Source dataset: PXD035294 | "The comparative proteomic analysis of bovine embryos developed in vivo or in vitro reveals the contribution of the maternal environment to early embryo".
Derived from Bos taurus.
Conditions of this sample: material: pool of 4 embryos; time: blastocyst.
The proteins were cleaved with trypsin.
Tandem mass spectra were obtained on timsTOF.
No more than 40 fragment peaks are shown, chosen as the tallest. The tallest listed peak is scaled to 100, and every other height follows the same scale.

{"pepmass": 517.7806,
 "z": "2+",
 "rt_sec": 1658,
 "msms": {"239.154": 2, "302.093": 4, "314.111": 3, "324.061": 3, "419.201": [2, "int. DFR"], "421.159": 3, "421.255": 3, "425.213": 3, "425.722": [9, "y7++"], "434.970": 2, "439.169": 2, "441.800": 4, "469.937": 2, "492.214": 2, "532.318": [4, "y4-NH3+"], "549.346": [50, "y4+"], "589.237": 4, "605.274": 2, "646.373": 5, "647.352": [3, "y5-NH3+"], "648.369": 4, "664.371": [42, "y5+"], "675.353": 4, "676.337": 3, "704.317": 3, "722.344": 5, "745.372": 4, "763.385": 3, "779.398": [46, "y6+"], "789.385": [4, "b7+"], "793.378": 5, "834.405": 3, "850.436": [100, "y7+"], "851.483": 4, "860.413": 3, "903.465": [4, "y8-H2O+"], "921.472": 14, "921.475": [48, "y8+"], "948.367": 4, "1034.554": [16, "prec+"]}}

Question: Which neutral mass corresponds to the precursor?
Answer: Neutral mass: 1033.547 Da; formula: (m/z − 1.00728) × 2.

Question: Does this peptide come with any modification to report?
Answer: None to report.

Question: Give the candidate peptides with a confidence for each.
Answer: LAADDFRVK [very strong]

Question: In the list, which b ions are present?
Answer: b7.